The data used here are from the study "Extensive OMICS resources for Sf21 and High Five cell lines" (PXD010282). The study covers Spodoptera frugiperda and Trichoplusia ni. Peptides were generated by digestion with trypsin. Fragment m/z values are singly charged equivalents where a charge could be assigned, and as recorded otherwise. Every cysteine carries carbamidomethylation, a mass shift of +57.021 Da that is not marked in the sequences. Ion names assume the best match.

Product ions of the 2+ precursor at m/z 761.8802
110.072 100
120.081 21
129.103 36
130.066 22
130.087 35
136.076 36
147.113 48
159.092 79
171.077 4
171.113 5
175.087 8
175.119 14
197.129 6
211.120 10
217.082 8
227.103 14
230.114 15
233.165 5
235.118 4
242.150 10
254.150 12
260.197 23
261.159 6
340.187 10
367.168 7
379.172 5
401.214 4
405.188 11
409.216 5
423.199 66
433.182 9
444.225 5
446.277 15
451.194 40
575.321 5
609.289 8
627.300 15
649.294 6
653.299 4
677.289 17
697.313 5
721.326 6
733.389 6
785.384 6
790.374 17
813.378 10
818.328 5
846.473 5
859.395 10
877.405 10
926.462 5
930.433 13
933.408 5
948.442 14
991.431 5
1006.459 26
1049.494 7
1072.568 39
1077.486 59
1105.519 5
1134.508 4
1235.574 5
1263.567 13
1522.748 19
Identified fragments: 110.07 = imm(H), 159.09 = imm(W), 423.20 = a4, 1077.49 = b10, 147.11 = y1, 451.19 = b4, 1072.57 = y9, 129.10 = y1-H2O, 130.09 = y1-NH3, 260.20 = y2, 1522.75 = precursor, 677.29 = b6, 790.37 = b7, 446.28 = y3, 627.30 = int PELSAE, 227.10 = int PE, 948.44 = b9, 1263.57 = b11, 930.43 = b9-H2O, 877.41 = b8, 859.40 = b8-H2O, 340.19 = int PEL, 433.18 = b4-H2O, 1049.49 = a10, 733.39 = y6, 649.29 = a6, 846.47 = y7, 575.32 = y4, 1235.57 = a11, 235.12 = int HP
Match: (-17.03)-QTTHPELSAEWLK (99%)
Chemical formula: C69H103N17O22 | Theoretical neutral mass: 1521.7464 Da | Precursor error: -0.3 ppm | Explained intensity: 70% | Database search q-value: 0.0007 | Organism: Spodoptera frugiperda | Measured neutral mass: 1521.746 Da | Residues whose order the peaks leave open: Q1-H4, P5-E6